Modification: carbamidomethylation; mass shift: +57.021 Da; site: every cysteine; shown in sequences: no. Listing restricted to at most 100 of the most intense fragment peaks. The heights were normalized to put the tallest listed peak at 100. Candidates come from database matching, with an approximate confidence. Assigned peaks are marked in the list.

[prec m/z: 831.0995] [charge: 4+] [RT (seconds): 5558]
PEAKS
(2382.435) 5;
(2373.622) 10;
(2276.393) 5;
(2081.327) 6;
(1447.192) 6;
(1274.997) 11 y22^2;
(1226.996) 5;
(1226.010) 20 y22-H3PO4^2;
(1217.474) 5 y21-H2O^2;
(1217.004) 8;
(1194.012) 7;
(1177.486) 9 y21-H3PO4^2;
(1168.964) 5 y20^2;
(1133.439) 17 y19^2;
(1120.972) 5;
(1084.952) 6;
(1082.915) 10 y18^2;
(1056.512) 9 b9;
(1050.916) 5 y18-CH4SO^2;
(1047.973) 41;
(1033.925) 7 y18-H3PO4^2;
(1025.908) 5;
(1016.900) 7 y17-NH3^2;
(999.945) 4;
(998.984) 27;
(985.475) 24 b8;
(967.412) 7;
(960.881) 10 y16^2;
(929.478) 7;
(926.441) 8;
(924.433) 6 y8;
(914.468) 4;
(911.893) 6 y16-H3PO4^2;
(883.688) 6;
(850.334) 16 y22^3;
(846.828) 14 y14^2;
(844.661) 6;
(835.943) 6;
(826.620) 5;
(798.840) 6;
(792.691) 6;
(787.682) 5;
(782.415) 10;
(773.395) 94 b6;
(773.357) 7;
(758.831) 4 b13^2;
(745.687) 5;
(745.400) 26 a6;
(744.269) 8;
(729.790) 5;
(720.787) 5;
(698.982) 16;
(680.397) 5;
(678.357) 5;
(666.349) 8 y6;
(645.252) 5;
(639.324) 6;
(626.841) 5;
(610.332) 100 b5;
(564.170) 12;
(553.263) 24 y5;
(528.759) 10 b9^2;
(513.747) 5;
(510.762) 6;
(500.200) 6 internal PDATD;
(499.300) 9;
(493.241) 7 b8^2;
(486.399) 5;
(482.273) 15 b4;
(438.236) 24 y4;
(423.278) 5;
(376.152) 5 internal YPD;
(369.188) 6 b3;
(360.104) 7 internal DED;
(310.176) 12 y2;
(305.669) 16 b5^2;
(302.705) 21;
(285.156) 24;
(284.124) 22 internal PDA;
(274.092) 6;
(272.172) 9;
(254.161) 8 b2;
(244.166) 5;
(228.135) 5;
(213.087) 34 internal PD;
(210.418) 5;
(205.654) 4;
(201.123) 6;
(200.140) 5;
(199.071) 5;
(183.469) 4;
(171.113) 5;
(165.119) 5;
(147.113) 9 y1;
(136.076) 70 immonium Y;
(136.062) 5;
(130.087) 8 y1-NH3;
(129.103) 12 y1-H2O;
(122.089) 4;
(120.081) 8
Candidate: RPDIQYPDATDEDIT[Phospho]SHM[Oxidation]ESEELN[Deamidated]GAYK [90%]
PTMs: phosphorylation on T15, oxidation on M18 and deamidation on N24
Elemental formula: C136H206N35O58PS
Monoisotopic mass: 3320.3704 Da
Error: -0.5 ppm
Explained intensity: 61%
Source protein: Osteopontin (SPP1, P10451)
Location: 176-203
Species: Homo sapiens
Order not fixed by the main ion series: R1-P2, P7-D8, D11-E12, T15-S20, G25-A26

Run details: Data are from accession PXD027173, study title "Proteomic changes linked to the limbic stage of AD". The sample derives from Homo sapiens. The sample was digested using trypsin. The mass spectrometer used was Q Exactive HF, with HCD as the fragmentation method.